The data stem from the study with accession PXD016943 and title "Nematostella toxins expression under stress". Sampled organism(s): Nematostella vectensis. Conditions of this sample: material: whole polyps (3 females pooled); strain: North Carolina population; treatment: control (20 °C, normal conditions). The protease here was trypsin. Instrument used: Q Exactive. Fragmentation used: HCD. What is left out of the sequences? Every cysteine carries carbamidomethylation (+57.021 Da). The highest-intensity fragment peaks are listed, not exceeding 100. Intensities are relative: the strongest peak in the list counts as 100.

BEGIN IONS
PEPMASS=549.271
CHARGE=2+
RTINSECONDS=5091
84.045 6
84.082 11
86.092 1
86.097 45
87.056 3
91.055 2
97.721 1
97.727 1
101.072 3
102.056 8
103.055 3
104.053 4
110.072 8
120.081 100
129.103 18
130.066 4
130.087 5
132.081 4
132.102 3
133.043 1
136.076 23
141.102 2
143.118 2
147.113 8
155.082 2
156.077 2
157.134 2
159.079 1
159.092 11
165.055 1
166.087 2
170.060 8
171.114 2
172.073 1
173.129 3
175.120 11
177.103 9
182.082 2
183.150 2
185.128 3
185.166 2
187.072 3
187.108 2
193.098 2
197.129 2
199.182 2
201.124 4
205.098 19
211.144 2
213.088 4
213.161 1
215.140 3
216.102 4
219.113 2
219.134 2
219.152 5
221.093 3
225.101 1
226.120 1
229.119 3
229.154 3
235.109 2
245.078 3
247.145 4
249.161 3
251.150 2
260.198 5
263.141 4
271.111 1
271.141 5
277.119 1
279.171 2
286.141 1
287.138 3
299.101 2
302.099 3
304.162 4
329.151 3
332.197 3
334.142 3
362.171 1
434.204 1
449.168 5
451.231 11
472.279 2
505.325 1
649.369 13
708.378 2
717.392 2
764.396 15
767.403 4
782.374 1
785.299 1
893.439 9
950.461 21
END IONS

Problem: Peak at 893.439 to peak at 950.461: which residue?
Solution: The gap comes to 57.022. The residue that fits is glycine (G), residue mass 57.021.

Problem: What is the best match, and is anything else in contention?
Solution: FGEDVVFER (confidence 0.99)

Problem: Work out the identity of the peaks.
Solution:
175.120 y1
304.162 y2
451.231 y3
649.369 y5
764.396 y6
893.439 y7
950.461 y8
205.098 b2
334.142 b3
449.168 b4
287.138 y2-NH3
434.204 y3-NH3
177.103 a2
159.079 internal-GE-CO
187.072 internal-GE
219.152 internal-VF-CO
245.078 internal-ED
247.145 internal-VF
277.119 internal-FE
302.099 internal-GED
84.045 imm E-H2O
102.056 imm E
120.081 imm F

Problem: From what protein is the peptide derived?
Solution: Peptidase S49 domain-containing protein (NEMVEDRAFT_v1g218112, A7SVI5), residues 395 to 403 (not unique: other genes encoding it, 1).

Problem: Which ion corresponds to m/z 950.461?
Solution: m/z 950.461 is y8: the last 8 residues (GEDVVFER), charge 1+.